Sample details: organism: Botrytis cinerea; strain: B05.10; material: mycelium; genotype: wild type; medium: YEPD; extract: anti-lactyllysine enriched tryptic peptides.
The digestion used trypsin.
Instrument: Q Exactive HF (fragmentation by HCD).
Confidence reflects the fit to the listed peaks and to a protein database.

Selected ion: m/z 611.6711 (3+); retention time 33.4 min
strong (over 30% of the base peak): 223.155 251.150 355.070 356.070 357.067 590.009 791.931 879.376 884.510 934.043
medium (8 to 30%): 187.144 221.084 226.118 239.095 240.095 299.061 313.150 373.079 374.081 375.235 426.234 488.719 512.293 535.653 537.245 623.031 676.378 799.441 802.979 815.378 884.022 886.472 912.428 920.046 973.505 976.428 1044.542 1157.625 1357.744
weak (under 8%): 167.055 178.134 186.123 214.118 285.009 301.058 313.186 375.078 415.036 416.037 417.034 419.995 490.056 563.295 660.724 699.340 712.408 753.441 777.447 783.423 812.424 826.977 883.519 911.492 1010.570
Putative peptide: HIPQSLLASSSSLHSLR
Est. probability: 99%
PTMs: none
Backbone bonds with an ion: 11 of 16
Precursor neutral mass: 1831.991 Da
Residues whose order the peaks leave open: H1-I2, P3-Q4, S12-L13, S15-R17
Assignments:
375.235: y(3) +SLR
512.293: y(4) +H
712.408: y(6) +SL
799.441: y(7) +S
886.472: y(8) +S
973.505: y(9) +S
1044.542: y(10) +A
1157.625: y(11) +L
1357.744: y(13) +SL
791.931: y(15)^2+ +PQ
251.150: b(2) +HI
563.295: b(5) +PQS
676.378: b(6) +L
783.423: y(15)-NH3^2+
223.155: a(2)
313.150: internal PQS
426.234: internal IPQS